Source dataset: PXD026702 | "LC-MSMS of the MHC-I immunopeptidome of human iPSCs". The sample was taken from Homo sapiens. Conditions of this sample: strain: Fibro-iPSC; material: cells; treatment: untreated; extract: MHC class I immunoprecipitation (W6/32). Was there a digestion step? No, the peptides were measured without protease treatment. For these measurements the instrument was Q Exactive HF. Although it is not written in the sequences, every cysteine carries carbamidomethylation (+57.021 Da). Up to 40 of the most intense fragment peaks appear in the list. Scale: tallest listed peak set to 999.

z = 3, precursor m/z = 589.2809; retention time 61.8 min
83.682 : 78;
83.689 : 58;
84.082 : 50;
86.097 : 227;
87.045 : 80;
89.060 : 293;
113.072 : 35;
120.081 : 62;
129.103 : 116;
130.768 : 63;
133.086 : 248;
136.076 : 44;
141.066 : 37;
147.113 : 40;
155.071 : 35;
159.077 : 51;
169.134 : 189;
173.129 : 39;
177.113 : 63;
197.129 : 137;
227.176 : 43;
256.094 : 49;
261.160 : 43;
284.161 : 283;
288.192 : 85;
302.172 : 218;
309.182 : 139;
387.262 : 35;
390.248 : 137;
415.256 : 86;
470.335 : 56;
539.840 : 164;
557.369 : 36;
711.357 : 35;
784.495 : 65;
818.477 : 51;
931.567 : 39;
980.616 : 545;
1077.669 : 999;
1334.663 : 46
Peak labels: {"y11": 1334.663, "y12++": 711.357, "b2": 159.077, "y5-NH3++": 302.172, "b2-H2O": 141.066, "b3-H2O": 256.094, "imm(K-NH3)": 84.082, "imm(L/I)": 86.097}
Candidates, best first: {"GTDASLDEELDRVKMS": "60%"}
Measured neutral mass: 1764.821 Da